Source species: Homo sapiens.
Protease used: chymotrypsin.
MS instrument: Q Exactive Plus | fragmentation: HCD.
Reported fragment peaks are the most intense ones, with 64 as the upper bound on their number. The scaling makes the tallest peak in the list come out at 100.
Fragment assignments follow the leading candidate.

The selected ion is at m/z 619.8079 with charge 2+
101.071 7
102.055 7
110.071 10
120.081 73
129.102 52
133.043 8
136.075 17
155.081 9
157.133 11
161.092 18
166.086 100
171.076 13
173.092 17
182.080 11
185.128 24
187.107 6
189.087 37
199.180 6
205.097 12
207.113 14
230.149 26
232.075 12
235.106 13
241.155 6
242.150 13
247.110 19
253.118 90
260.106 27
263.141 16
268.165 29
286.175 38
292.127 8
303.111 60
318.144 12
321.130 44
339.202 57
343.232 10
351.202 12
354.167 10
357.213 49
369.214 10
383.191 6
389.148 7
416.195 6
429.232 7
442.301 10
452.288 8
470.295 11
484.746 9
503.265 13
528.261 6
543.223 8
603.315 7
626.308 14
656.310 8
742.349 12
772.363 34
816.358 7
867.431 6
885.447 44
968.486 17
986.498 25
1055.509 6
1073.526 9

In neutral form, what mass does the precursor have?
Taking the proton mass 1.00728 off the m/z and then multiplying by 2 gives 1237.601 Da.

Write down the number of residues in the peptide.
Number of residues: 11.

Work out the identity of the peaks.
166.09 → y1
253.12 → y2
354.17 → y3
230.15 → b2
343.23 → b3
503.27 → b4
772.36 → b7
885.45 → b8
986.50 → b9
1073.53 → b10
235.11 → y2-H2O
603.32 → y6-H2O
867.43 → b8-H2O
968.49 → b9-H2O
484.75 → b9-H2O++
1055.51 → b10-H2O
528.26 → b10-H2O++
268.17 → int PGL
369.21 → int PGLT
383.19 → int DPGL
389.15 → int IC[Carbamidomethyl]D
120.08 → immonium F
133.04 → immonium C(cam)

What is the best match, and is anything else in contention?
{"TKIC[Carbamidomethyl]DPGLTSF": "firm"}